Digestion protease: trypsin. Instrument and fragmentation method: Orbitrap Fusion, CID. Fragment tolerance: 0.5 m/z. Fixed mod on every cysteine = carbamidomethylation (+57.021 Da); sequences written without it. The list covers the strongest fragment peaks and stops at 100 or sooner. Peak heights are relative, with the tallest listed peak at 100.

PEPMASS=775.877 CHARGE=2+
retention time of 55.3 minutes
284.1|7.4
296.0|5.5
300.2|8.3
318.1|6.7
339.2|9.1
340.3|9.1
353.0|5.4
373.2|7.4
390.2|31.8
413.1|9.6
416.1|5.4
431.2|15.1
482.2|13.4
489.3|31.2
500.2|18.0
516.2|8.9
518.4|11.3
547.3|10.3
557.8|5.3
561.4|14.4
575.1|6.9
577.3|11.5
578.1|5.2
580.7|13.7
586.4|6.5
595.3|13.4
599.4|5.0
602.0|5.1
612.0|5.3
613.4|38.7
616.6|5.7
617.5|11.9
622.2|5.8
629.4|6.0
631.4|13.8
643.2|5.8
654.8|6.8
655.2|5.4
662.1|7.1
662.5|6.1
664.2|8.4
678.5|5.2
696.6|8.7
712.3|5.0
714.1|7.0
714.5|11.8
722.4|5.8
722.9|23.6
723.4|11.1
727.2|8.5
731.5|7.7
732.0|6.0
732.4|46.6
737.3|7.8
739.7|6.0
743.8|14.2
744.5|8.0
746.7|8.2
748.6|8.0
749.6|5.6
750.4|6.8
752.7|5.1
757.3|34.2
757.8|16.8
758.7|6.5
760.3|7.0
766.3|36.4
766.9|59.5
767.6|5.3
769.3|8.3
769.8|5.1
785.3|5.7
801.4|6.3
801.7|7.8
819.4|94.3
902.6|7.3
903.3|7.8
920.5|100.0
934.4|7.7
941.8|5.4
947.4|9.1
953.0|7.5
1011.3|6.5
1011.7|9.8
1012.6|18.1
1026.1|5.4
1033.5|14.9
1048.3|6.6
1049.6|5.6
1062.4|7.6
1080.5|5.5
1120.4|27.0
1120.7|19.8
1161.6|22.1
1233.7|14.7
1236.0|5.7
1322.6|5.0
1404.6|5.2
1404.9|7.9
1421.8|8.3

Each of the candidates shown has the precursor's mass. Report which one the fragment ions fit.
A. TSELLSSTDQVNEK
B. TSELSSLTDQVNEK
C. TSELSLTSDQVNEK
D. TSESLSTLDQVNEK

The answer is C.

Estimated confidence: near certain
Identified fragments: 390.2: y3; 489.3: y4; 819.4: y7; 920.5: y8; 1033.5: y9; 1120.7: y10; 1233.7: y11; 318.1: b3; 431.2: b4; 631.4: b6; 934.4: b9; 1062.4: b10; 1161.6: b11; 1404.6: b13; 373.2: y3-NH3; 599.4: y5-H2O; 903.3: y8-NH3; 300.2: b3-H2O; 500.2: b5-H2O; 613.4: b6-H2O; 617.5: y5 or y11++; 732.4: y6 or b7; 766.9: precursor-H2O++